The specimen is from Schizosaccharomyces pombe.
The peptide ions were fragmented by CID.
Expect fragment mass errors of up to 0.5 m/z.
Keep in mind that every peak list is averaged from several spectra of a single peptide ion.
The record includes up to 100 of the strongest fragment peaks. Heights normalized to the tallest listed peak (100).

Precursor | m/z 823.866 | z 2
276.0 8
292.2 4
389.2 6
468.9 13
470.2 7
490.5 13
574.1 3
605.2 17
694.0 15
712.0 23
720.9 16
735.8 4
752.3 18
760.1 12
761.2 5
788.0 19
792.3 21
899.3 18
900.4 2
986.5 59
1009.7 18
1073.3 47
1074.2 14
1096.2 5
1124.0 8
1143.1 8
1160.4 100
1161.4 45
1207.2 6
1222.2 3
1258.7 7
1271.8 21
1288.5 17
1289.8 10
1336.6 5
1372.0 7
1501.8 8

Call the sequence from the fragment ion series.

The precursor has m/z 823.866 and charge 2+, which gives a neutral mass of 1645.717 Da.

From the C-terminus, the y series, with water plus one proton (19.018) as its origin:
y2 276.0: +257.0 = tentatively A + W, or E + K/Q, or R + T, order unknown
y3 389.2: +113.2 = L/I
y4 490.5: +101.3 = T
y5 605.2: +114.7 = D
y6 752.3: +147.1 = a mass that would fit F, or M(+15.99)
y7 899.3: +147.0 = a mass that would fit F, or M(+15.99)
y8 986.5: +87.2 = S
y9 1073.3: +86.8 = S
y10 1160.4: +87.1 = S
y11 1288.5: +128.1 = K/Q
Step from the last y ion to MH+: 358.2 = residues left unassigned

Sequence with mass gaps: [358.2](K/Q)SSS[147.0][147.1]DTL[257.0]. Leu and Ile weigh the same, so both are written L.

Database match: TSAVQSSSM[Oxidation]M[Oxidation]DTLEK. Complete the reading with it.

TSAV accounts for the 358.2 gap (calc. 358.185).
M[Oxidation] accounts for the 147.0 gap (calc. 147.035).
M[Oxidation] accounts for the 147.1 gap (calc. 147.035).
EK accounts for the 257.0 gap (calc. 257.138).
Whole peptide: calculated 1645.718 Da, measured 1645.717.

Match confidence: secure, 99%
Marked peaks: 276.0 = y2+ +EK | 389.2 = y3+ +L | 490.5 = y4+ +T | 605.2 = y5+ +D | 752.3 = y6+ +M[Oxidation] | 899.3 = y7+ +M[Oxidation] | 986.5 = y8+ +S | 1073.3 = y9+ +S | 1160.4 = y10+ +S | 1288.5 = y11+ +Q | 574.1 = b6+ | 720.9 = y13-H2O++ | 470.2 = b5-NH3+ | 900.4 = y7+ 13C | 1074.2 = y9+ 13C | 1161.4 = y10+ 13C